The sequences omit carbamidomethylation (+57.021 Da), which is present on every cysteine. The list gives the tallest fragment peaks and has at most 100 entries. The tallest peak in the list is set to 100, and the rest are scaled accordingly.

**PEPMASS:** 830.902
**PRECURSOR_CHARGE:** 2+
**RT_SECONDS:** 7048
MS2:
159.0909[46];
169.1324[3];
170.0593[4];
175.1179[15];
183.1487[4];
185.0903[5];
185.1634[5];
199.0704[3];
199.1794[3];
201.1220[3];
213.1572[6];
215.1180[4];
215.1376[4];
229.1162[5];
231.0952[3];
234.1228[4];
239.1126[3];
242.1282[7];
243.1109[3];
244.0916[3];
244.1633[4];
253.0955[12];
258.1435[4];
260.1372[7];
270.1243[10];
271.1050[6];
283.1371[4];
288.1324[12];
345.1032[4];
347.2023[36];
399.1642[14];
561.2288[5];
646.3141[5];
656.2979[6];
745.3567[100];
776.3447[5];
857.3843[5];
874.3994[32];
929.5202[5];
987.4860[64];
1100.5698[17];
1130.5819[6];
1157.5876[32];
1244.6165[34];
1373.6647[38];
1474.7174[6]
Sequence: WTESGILEPWDTAR (0.99)
Elemental formula: C75H109N19O24
Explained intensity: 80%
Backbone bonds with an ion: 10 of 13
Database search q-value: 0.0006
Order not shown by the fragments: P9-D11, T12-A13
Identified fragments:
175.1179 → y1
347.2023 → y3
745.3567 → y6
874.3994 → y7
987.4860 → y8
1100.5698 → y9
1157.5876 → y10
1244.6165 → y11
1373.6647 → y12
1474.7174 → y13
288.1324 → b2
561.2288 → b5
857.3843 → y7-NH3
270.1243 → b2-H2O
399.1642 → b3-H2O
656.2979 → b6-H2O
260.1372 → a2
231.0952 → int. TE
258.1435 → int. SGI
159.0909 → imm. W

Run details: Enzyme used for proteolysis: trypsin. Mass spectrometer used: Q Exactive.